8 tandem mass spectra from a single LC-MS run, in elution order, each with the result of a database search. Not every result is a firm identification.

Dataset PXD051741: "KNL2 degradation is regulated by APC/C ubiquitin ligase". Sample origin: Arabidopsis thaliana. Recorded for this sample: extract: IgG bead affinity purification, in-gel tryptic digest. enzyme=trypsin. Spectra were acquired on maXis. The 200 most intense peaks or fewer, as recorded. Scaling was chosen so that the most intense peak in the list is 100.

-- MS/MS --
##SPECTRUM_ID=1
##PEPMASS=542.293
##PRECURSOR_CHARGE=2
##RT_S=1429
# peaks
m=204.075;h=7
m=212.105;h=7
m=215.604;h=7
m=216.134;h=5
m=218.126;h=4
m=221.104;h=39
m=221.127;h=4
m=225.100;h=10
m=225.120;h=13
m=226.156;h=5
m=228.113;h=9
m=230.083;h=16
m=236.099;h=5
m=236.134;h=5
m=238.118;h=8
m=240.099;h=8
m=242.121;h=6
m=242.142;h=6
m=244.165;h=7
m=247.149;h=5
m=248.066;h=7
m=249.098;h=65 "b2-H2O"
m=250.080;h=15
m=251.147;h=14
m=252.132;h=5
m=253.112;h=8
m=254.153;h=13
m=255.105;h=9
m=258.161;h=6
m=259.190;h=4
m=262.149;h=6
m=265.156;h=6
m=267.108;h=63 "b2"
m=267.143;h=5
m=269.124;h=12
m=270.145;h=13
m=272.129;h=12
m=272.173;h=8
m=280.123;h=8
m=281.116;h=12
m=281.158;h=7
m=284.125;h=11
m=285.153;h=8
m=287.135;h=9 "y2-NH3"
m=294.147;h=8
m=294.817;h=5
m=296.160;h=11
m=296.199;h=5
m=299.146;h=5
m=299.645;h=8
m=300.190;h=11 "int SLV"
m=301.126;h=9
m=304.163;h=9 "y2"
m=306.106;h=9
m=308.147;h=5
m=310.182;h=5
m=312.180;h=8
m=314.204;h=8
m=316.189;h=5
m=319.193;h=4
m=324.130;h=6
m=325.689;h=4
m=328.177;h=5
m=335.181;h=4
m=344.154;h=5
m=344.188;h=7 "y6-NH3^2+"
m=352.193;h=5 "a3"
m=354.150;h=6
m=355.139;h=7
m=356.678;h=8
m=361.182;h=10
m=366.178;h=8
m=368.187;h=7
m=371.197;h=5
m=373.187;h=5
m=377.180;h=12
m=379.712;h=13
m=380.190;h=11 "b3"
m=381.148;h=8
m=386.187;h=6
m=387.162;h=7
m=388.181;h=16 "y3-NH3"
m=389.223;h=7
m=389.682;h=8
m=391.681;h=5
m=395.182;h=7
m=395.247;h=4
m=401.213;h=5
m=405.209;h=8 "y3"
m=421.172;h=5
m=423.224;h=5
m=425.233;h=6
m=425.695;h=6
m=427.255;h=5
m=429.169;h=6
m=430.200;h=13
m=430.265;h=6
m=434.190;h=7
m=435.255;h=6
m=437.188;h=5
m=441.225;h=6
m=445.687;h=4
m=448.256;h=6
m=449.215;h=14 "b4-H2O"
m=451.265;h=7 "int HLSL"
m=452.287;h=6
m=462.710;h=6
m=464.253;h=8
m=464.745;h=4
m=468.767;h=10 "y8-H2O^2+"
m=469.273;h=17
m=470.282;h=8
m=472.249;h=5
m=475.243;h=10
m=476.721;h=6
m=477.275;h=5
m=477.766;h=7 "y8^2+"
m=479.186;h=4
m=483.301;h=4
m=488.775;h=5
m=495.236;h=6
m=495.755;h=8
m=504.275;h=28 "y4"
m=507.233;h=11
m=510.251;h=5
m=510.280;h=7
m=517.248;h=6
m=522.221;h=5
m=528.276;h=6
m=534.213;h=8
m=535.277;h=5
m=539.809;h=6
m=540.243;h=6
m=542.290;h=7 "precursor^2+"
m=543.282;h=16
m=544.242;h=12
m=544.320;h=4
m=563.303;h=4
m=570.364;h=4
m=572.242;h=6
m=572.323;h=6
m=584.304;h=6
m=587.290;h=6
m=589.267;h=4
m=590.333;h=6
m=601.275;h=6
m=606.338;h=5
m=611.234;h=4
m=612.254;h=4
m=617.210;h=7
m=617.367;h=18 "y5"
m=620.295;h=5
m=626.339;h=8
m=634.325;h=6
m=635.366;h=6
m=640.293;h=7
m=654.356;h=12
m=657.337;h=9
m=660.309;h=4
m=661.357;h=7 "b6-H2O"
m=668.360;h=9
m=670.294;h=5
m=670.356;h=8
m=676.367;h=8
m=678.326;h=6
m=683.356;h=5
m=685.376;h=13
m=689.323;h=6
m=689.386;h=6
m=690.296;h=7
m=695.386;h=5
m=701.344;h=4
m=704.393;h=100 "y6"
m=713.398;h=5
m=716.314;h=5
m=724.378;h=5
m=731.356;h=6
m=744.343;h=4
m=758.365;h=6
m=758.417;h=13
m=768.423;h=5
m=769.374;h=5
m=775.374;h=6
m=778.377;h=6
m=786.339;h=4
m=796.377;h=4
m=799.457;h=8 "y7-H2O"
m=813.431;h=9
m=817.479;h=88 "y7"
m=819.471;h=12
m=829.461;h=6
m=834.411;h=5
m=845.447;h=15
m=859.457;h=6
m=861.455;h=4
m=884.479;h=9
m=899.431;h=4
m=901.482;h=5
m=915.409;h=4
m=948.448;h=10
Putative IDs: {"EHLSLVTER": "99%"}
Mods: none

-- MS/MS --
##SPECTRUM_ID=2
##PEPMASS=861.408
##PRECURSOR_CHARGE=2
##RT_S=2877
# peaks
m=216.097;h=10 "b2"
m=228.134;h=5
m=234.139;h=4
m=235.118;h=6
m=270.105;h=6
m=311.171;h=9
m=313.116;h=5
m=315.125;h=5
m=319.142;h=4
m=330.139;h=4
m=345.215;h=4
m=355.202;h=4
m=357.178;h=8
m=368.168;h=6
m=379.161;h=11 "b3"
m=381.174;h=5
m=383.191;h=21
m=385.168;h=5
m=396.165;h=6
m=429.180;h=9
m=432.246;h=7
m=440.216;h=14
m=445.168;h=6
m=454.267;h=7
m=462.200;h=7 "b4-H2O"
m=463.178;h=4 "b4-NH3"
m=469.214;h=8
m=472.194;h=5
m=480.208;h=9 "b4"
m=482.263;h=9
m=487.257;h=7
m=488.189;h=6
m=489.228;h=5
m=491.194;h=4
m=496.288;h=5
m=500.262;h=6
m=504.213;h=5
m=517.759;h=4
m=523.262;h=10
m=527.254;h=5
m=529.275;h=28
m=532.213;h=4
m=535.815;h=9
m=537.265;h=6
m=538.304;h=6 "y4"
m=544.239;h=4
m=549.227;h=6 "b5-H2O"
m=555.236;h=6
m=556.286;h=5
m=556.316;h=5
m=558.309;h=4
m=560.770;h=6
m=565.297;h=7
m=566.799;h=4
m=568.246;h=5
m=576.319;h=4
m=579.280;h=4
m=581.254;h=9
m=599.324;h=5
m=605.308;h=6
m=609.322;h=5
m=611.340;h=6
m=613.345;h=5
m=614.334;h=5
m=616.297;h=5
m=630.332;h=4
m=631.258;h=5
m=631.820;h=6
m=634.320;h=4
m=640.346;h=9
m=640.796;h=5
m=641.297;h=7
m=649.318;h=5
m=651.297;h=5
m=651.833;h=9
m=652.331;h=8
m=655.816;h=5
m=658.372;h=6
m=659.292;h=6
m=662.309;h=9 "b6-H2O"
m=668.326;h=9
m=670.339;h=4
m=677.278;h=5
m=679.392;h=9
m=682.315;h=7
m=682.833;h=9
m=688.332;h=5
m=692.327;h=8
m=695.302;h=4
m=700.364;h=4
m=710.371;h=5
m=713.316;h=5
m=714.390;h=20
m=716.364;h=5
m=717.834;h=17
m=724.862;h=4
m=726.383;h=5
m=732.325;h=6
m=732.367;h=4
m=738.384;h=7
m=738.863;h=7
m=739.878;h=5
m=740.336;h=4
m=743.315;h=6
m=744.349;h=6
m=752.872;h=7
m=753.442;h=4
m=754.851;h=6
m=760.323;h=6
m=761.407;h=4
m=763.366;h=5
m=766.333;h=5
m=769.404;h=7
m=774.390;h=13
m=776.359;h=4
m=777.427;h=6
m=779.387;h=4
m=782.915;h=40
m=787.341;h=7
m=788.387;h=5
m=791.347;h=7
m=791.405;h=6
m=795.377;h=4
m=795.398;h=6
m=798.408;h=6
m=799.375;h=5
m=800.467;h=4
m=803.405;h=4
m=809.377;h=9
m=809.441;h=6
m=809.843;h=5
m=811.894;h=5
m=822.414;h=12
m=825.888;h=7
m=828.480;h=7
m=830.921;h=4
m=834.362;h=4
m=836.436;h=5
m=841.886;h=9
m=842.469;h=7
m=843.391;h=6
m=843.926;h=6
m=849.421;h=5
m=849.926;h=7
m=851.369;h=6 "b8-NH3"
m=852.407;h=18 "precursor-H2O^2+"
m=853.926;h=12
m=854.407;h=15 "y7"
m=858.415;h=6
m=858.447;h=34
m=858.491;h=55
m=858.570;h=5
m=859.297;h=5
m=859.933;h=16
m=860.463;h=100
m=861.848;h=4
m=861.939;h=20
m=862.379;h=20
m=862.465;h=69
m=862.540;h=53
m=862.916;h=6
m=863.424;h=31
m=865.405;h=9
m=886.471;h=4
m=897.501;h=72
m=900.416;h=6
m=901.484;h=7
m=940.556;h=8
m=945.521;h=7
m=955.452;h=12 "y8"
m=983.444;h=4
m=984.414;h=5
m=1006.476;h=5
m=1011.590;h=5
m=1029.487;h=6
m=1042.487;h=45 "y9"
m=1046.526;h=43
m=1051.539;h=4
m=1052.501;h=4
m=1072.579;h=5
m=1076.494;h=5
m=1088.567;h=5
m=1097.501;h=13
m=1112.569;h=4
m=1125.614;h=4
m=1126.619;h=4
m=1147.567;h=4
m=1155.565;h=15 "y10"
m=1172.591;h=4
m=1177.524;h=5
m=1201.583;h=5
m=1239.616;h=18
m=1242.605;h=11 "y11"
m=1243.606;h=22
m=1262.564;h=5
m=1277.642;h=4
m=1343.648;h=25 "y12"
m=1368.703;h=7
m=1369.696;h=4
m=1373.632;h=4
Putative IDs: {"TNYTSLSTDSNFLMK": "99%"}
Mods: none

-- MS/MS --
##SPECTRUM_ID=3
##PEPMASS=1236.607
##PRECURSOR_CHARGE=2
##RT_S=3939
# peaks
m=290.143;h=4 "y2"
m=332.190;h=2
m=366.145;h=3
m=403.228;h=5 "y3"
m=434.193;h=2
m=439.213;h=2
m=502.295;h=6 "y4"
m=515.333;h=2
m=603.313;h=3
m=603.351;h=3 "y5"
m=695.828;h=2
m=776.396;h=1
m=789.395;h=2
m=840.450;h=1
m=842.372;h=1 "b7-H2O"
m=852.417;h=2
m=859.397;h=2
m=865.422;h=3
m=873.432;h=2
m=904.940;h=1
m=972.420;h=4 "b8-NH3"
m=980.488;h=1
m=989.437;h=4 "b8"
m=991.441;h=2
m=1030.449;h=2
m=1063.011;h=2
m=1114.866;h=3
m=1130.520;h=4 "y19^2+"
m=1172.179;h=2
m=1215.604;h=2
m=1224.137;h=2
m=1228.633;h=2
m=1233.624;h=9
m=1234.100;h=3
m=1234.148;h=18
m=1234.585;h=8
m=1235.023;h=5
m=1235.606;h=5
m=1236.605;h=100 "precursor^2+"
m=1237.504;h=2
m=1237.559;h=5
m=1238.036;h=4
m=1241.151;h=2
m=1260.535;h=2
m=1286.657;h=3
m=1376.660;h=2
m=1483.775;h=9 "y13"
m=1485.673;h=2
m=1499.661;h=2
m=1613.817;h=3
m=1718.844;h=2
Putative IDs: {"VLWMDNTEPVQDINDVTVIDR": "90%"}
Mods: none

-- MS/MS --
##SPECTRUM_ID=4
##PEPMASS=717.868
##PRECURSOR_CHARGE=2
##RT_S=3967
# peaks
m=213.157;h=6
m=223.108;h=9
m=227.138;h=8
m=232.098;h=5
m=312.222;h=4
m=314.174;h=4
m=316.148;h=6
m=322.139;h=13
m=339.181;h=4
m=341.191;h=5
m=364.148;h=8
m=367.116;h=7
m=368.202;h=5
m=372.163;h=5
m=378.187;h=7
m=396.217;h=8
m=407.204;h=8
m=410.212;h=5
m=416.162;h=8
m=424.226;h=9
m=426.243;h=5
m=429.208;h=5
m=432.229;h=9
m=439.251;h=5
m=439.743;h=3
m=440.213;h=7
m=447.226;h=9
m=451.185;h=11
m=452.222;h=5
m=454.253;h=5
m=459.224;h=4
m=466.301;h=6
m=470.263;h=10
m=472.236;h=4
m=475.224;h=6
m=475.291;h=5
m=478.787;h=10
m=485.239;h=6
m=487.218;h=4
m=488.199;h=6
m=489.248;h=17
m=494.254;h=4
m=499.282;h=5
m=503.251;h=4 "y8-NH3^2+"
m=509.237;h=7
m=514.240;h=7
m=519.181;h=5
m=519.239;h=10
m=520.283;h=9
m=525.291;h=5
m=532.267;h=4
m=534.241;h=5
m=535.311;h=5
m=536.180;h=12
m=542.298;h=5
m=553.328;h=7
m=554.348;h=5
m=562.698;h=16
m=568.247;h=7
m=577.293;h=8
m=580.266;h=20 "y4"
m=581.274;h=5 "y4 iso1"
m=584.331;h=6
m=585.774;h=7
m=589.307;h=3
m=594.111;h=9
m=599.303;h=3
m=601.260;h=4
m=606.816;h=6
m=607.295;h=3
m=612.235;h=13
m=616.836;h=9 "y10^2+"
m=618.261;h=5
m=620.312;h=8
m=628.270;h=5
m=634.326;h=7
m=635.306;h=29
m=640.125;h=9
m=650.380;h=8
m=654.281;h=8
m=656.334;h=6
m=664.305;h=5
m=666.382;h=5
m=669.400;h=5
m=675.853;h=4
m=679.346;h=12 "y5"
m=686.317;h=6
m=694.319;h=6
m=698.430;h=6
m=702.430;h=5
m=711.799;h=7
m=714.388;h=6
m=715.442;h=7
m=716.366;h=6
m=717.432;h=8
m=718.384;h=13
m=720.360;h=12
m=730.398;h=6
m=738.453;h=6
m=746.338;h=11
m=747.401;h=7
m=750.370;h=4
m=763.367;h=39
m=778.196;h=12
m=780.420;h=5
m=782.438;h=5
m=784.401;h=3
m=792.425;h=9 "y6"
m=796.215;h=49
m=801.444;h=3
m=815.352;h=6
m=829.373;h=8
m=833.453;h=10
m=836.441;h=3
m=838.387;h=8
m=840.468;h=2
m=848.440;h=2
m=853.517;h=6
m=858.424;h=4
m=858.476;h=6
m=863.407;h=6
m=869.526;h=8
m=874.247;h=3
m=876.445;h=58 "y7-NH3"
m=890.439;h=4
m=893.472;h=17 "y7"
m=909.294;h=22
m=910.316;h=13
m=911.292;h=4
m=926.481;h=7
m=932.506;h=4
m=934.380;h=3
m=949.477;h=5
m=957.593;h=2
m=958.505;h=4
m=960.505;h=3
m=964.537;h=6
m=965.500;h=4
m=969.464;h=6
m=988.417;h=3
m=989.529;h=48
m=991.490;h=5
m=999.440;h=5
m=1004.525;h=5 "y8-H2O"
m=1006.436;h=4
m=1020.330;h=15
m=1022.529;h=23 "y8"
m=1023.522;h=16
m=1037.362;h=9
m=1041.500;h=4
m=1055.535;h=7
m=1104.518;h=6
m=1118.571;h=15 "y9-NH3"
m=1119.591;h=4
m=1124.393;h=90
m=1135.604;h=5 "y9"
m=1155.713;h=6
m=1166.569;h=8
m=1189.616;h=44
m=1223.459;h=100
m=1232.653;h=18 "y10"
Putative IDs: {"AMPIETLVEEFR": "90%"}
Mods: none

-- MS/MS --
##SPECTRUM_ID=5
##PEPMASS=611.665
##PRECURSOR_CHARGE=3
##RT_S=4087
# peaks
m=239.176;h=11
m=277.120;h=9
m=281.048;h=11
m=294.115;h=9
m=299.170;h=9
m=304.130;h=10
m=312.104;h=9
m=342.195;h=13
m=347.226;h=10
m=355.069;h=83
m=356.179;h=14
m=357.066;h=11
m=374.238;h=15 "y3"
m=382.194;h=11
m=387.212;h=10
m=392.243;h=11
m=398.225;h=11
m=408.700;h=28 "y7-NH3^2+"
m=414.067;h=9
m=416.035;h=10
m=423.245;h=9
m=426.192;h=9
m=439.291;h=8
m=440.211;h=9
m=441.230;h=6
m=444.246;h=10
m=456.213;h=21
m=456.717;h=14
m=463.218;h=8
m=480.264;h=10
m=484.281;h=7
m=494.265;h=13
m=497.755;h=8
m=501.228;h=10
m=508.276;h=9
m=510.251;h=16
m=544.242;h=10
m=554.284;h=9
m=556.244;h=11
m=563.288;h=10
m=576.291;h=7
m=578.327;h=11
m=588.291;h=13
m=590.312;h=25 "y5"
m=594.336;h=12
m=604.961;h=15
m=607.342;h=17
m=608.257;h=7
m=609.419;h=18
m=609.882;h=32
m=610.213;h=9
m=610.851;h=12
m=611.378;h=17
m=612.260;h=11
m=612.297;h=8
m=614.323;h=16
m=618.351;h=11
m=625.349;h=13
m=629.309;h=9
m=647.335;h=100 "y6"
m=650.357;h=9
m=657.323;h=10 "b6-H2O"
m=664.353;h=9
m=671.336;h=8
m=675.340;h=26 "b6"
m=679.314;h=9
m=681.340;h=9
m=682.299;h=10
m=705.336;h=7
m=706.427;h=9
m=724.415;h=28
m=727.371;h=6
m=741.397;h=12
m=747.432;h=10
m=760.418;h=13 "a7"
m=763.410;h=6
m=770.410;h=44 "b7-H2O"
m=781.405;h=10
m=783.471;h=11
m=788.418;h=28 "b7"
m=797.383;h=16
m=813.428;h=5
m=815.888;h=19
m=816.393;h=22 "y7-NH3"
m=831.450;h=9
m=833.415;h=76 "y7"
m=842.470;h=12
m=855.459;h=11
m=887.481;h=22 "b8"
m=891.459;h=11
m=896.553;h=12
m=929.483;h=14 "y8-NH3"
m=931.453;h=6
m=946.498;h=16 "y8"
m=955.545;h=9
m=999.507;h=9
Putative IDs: {"YPETIALVLWGTDNIK": "90%"}
Mods: none

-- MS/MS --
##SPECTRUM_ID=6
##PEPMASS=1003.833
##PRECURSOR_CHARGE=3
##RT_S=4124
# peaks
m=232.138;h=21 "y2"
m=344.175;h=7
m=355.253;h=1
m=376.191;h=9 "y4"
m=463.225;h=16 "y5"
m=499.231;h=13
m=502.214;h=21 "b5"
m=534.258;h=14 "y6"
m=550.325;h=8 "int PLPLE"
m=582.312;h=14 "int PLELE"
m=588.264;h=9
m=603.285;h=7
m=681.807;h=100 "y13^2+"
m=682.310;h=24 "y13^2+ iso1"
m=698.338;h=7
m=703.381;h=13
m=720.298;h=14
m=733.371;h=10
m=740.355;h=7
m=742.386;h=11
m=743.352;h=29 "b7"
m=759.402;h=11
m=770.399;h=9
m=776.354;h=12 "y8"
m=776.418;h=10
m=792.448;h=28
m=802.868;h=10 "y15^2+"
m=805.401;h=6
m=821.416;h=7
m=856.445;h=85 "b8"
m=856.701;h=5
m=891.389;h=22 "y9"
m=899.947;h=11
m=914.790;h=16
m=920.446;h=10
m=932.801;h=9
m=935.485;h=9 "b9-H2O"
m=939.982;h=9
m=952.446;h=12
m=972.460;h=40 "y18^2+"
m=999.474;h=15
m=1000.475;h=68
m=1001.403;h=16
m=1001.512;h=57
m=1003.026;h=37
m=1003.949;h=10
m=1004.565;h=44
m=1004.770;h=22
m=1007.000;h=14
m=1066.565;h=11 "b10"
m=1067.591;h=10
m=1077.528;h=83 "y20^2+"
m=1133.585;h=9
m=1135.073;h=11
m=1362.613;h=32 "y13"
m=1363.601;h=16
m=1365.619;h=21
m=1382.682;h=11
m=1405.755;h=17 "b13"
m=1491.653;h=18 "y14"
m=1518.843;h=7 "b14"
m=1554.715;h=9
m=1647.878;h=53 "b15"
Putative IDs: {"VSEGELQIPLPLELEPM(ox)NIDNQASGSGR": "90%"}
Mods: oxidation on M17

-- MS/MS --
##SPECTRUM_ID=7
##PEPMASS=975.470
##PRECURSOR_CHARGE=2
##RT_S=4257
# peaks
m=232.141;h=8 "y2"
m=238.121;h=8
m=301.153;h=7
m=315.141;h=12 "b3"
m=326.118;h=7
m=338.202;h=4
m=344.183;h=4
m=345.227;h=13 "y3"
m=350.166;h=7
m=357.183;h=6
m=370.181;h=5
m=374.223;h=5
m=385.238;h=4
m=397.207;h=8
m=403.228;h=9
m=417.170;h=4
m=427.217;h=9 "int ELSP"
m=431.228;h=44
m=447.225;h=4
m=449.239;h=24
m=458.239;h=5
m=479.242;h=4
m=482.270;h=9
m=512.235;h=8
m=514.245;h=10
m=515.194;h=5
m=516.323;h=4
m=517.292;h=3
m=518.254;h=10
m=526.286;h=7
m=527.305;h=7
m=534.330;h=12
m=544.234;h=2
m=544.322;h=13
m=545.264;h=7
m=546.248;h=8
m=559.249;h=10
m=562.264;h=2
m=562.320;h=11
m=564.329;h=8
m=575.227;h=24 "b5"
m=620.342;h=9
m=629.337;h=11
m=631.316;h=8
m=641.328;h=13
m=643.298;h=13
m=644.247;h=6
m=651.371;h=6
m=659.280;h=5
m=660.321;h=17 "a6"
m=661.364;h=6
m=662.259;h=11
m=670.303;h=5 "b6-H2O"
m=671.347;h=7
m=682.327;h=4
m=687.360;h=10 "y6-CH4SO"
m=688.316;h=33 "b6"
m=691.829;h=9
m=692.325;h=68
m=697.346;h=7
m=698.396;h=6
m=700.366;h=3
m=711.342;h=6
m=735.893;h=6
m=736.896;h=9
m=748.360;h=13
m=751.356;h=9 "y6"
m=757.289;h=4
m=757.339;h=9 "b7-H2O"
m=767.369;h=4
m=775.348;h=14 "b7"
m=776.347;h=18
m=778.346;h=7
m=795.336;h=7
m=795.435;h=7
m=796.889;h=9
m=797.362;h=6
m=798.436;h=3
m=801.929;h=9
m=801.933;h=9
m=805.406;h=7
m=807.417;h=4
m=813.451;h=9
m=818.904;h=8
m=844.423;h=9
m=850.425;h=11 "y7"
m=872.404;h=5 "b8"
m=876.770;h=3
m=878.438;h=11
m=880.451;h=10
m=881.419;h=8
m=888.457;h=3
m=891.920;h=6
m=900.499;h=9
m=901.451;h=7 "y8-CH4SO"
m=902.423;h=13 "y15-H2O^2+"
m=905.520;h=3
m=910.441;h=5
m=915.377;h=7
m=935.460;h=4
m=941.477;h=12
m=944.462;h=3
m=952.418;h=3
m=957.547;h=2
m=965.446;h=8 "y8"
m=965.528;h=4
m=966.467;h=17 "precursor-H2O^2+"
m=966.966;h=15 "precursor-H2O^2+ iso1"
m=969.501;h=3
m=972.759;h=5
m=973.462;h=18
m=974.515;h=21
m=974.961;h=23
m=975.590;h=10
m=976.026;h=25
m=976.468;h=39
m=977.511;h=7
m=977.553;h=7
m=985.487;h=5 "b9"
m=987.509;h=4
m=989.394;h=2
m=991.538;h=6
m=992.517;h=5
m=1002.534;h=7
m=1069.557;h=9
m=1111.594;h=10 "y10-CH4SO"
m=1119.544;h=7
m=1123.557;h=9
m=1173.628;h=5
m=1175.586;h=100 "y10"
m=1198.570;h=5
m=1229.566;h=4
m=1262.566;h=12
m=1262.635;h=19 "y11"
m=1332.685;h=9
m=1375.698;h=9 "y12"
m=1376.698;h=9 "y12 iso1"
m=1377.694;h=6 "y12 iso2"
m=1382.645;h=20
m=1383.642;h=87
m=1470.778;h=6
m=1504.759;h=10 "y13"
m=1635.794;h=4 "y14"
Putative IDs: {"GAWMELSPLDVM(ox)QMLGR": "60%", "GAWMELSPLDVMQM(ox)LGR": "40%"}

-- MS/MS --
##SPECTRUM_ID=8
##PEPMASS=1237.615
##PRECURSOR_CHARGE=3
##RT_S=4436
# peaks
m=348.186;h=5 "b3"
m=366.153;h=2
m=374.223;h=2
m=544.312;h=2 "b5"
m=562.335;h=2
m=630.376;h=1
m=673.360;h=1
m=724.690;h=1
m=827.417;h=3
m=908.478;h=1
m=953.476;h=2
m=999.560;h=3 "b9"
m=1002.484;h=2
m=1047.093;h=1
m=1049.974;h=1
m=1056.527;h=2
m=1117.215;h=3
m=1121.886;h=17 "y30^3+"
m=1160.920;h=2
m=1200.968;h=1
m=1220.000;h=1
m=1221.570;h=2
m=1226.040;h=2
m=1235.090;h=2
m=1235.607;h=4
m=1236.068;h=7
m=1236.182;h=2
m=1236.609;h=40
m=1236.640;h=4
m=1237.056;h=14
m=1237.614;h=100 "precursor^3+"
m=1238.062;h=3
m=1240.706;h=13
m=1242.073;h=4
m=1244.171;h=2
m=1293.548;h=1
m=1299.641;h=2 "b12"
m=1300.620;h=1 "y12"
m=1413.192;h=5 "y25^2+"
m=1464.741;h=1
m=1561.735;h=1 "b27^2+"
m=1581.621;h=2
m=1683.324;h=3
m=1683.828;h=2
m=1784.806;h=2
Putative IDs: {"AYIPVDQVINGEEVDQWVEILDNDRNPIQGGSK": "60%"}